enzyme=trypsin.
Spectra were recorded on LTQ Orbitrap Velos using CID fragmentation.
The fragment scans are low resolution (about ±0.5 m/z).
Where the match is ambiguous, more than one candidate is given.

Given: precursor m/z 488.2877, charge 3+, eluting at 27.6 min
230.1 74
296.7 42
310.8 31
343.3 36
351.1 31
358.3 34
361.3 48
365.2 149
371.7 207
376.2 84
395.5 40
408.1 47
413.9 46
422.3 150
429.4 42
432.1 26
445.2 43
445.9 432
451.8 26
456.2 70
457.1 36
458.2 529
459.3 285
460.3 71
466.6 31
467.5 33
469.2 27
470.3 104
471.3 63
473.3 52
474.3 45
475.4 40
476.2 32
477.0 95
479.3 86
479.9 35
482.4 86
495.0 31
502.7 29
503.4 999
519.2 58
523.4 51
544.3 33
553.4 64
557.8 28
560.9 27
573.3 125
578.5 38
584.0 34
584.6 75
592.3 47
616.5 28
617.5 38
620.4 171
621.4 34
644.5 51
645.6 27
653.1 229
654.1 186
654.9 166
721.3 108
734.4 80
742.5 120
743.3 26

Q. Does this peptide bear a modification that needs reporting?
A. Yes: a TMT 6/10/11-plex tag on the N-terminus and a TMT 6/10/11-plex tag on K8.

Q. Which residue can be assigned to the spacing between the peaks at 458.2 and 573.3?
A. gap=115.1; residue=aspartate (D); residue mass=115.0

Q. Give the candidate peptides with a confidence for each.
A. [TMT6plex]-LDDRNPFK[TMT6plex]
Probability correct: 99%

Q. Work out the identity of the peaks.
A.
343.3	b1
358.3	y1-H2O
365.2	b4++
376.2	y1
422.3	b5++
445.9	y5++
458.2	b2
482.4	precursor-H2O+++
503.4	y6++
523.4	y2
544.3	b7++
573.3	b3
620.4	y3
621.4	y3 iso1
734.4	y4

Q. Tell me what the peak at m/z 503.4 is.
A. For m/z 503.4, the assignment is y6++: the last 6 residues (DRNPFK), charge 2+.

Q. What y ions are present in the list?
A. y1, y2, y3, y4, y5 and y6.

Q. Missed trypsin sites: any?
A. The number of missed sites is 1: after R4.

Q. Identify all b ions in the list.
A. b1, b2, b3, b4, b5 and b7.